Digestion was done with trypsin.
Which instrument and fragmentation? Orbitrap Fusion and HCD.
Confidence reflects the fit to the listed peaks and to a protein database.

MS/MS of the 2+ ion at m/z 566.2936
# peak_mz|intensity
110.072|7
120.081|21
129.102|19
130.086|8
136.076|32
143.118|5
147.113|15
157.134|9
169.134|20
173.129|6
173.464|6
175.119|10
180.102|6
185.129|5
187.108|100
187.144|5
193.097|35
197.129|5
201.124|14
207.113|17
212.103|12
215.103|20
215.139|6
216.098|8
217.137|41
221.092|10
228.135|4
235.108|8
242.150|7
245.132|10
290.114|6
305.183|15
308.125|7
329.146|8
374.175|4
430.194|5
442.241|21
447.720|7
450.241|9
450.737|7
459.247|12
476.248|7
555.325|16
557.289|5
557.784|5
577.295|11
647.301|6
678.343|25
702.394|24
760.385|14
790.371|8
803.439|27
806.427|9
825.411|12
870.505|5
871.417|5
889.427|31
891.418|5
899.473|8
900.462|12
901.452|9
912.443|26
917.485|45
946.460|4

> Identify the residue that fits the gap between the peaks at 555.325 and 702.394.
Observed 147.069, residue mass 147.068, matched to phenylalanine (F).

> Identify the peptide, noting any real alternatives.
DVNTFIHGTK 99%

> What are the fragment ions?
187.108  a2
917.485  y8
803.439  y7
702.394  y6
442.241  y4
120.081  Imm-F
215.103  b2
129.102  y1-H2O
555.325  y5
147.113  y1
305.183  y3
459.247  y8(2+)
900.462  y8-NH3
450.241  y8-H2O(2+)
216.098  NT internal
130.086  y1-NH3
329.146  b3
899.473  y8-H2O
450.737  y8-NH3(2+)
110.072  Imm-H
430.194  b4
557.289  parent-H2O(2+)
557.784  parent-NH3(2+)
Apparently also in the isolation window: GYSFTTTAER, charge 2, m/z 566.77; its peaks: y1 175.119, b2 221.092, b3 308.125, y4 476.248, y5 577.295, y6 678.343, y7 825.411, y8 912.443